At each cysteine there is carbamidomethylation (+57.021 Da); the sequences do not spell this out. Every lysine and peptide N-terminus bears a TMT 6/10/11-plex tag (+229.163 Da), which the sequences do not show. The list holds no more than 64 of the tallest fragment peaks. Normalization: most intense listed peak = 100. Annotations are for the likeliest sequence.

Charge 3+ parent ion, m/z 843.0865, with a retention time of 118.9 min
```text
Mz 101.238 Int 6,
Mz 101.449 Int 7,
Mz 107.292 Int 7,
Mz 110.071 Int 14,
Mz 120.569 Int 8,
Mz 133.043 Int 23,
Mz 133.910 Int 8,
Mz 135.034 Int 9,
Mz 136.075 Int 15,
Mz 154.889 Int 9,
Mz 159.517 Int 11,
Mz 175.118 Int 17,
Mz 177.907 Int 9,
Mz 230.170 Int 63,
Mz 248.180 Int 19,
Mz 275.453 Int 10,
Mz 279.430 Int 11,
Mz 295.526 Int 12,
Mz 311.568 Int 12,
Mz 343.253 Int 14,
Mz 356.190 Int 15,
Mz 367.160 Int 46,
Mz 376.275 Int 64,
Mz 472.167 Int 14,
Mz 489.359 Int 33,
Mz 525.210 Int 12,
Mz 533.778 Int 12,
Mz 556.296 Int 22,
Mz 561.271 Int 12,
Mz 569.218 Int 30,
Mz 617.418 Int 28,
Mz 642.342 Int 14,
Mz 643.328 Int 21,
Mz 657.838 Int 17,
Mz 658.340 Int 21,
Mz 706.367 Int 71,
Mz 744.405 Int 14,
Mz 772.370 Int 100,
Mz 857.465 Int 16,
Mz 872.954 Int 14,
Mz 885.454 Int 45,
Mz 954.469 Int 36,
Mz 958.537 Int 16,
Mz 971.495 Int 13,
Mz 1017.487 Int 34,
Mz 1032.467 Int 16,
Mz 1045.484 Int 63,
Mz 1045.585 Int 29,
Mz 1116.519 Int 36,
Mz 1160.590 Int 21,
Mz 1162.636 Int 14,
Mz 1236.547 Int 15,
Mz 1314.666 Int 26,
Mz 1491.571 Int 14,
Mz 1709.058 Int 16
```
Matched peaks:
376.275	y1 +K
489.359	y2 +L
617.418	y3 +Q
958.537	y6 +DPE
1160.590	y8 +N[+0.9840]S
1314.666	y10 +PG
657.838	y10^2
706.367	y11^2 +P
556.296	b2 +YY
643.328	b3 +S
772.370	b4 +E
885.454	b5 +L
1045.484	b6 +C
1116.519	b7 +A
857.465	a5
1017.487	a6
367.160	int(PPGN[+0.9840])
472.167	int(PGN[+0.9840]SD)
569.218	int(PPGN[+0.9840]SD)
133.043	immonium C(cam)
136.075	immonium Y
230.170	tag ion
658.340	y10^2 iso1
Rank 1: YYSELCAPPGN[+0.9840]SDPEQLK
Conf.: very likely
Formula: C106[13C]8H173N23[15N]2O37S
Calculated monoisotopic mass: 2526.2354 Da
Explained intensity: 66%
Bonds covered: 12 of 17

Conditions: Origin (species): Felis catus. The proteins underwent trypsin digestion. For these measurements the instrument was Orbitrap Fusion Lumos.